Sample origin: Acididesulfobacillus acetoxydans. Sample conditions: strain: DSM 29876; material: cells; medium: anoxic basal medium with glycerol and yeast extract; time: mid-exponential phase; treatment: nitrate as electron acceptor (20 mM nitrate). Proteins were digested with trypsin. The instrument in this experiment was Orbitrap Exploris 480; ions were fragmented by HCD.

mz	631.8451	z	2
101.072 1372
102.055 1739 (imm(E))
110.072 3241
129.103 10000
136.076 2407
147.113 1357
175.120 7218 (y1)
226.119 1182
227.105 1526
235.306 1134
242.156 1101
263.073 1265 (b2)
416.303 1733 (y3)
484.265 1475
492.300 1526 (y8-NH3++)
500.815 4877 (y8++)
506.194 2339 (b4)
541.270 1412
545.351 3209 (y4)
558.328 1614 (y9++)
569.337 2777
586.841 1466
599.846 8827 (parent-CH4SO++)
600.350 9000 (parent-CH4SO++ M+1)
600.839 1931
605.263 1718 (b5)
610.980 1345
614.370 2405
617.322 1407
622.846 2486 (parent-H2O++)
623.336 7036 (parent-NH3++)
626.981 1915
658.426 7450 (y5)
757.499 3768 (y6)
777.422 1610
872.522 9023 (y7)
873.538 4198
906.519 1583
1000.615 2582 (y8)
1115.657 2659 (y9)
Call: M(+15.99)DKDVLELKR 0.99
Modifications: oxidation on M1
Molecular formula: C53H95N15O18S
Precursor mass error: +4.5 ppm
Cleavages seen: 8 of 9
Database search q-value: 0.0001
Protein match: 1-deoxy-D-xylulose-5-phosphate synthase (DEACI_0331, A0A8S0WKY8)
Position in protein: 1-10
Protein's organism: Acididesulfobacillus acetoxydans
Precursor neutral mass: 1261.676 Da
Order not shown by the fragments: L8-K9